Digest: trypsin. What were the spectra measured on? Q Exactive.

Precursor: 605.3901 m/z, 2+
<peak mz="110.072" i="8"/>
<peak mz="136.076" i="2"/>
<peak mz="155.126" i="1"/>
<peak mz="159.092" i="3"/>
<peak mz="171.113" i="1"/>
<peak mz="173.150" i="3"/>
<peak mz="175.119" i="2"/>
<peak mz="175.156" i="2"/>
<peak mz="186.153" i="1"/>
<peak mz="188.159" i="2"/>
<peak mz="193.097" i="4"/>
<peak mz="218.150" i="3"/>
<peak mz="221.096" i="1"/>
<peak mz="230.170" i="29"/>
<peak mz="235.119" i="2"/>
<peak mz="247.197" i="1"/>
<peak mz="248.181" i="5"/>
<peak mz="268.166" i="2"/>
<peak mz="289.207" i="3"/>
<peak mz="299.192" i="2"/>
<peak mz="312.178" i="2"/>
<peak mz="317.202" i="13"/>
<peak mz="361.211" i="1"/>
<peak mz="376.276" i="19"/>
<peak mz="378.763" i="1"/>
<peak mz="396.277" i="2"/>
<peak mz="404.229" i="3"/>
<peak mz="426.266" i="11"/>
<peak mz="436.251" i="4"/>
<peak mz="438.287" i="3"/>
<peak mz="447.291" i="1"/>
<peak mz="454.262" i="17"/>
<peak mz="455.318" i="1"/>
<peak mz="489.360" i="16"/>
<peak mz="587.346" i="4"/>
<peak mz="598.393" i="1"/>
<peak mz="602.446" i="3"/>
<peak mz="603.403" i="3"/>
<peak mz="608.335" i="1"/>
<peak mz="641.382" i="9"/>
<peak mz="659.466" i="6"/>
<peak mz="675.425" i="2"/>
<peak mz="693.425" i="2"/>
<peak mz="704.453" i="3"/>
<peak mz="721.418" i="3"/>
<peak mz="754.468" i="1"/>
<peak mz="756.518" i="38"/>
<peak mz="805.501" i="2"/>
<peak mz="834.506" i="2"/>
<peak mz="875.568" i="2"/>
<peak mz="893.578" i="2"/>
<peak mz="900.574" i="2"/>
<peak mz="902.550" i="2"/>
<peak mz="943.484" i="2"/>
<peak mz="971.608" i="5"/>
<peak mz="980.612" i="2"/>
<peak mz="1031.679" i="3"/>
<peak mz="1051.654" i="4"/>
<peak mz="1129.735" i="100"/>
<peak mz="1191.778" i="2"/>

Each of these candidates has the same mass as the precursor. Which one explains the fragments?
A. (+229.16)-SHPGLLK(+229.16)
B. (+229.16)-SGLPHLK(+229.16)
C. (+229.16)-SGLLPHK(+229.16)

A fits best. b and y ions matched in the spectrum: 14 for A, 8 for B and 5 for C.

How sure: 0.99
Fragment ions:
- 110.072: imm(H)
- 230.170: cleaved tag
- 268.166: PGL internal
- 289.207: a_1
- 317.202: b_1
- 361.211: b_5^2
- 376.276: y_1
- 378.763: y_5^2
- 426.266: a_2
- 436.251: b_2-H2O
- 447.291: y_6^2
- 454.262: b_2
- 489.360: y_2
- 602.446: y_3
- 608.335: b_4
- 659.466: y_4
- 693.425: a_5
- 721.418: b_5
- 756.518: y_5
- 834.506: b_6
- 893.578: y_6